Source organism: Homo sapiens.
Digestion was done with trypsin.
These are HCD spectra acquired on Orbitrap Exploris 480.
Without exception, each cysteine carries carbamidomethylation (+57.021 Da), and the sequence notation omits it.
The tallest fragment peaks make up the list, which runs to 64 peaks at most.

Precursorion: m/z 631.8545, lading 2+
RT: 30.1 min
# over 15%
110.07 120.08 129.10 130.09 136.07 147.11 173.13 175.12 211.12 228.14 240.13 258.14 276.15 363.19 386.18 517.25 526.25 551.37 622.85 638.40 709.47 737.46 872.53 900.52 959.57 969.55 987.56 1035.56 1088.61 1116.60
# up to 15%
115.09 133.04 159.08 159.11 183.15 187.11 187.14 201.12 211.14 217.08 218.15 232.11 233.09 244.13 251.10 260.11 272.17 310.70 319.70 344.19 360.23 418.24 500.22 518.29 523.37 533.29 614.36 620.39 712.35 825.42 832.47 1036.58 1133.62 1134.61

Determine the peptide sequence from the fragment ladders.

The precursor at m/z 631.8545 with charge 2+ has a neutral mass of 1261.694 Da.

y series, read from the C-terminus, starting from water plus a proton (19.018):
y1 147.11: +128.09 = K
y2 276.15: +129.04 = E
y3 363.19: +87.04 = S
y4 526.25: +163.06 = Y
y6 712.35: +186.10 = a gap consistent with S + V
y7 825.42: +113.07 = L/I
y9 1035.56: +210.14 = a gap consistent with L/I + P
From the final y ion to the full peptide (MH+): 227.14 = a gap consistent with A + R, or L/I + N, or Q + V

Stepping through the b ions from the N-terminus, beginning from a proton (1.007):
b2 228.14: +227.13 = a gap consistent with A + R, or L/I + N, or Q + V
b(n) 551.37: +323.23 = an open gap
b(n) 638.40: +87.03 = S
b(n) 737.46: +99.06 = V
b(n) 900.52: +163.06 = Y
b(n) 987.56: +87.04 = S
b(n) 1116.60: +129.04 = E
(MH+ - H2O) less the final b ion: 128.09 = K

Reading, N- to C-terminus: {227.13}{210.14}LSVYSEK (unresolved stretches are given as masses). L is written for L/I.

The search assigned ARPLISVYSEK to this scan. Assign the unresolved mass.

227.13: AR, 227.138 by calculation
210.14: PL, 210.137 by calculation
Peptide mass: 1261.703 Da (calculated).

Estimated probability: 0.99
Fragment annotation:
ion	m/z
y(1)-H2O	129.10
y(1)	147.11
b(7)	737.46
imm(Y)	136.07
y(1)-NH3	130.09
b(2)-NH3	211.12
y(2)-H2O	258.14
y(3)	363.19
b(10)	1116.60
b(8)	900.52
a(10)	1088.61
a(7)	709.47
y(2)	276.15
a(8)	872.53
b(6)	638.40
b(9)	987.56
y(9)	1035.56
b(2)	228.14
y(4)	526.25
b(9)-H2O	969.55
prec-H2O^2	622.85
int(IS-CO)	173.13
b(5)	551.37
y(6)	712.35
b(6)-H2O	620.39
int(IS)	201.12
y(7)	825.42
int(PL)	211.14
int(PL-CO)	183.15
int(SV-CO)	159.11
y(9)^2	518.29
a(5)	523.37
b(7)-H2O^2	360.23
b(6)^2	319.70
int(SE)	217.08
int(YS)	251.10
int(YS-H2O)	233.09
b(6)-H2O^2	310.70
int(SV)	187.11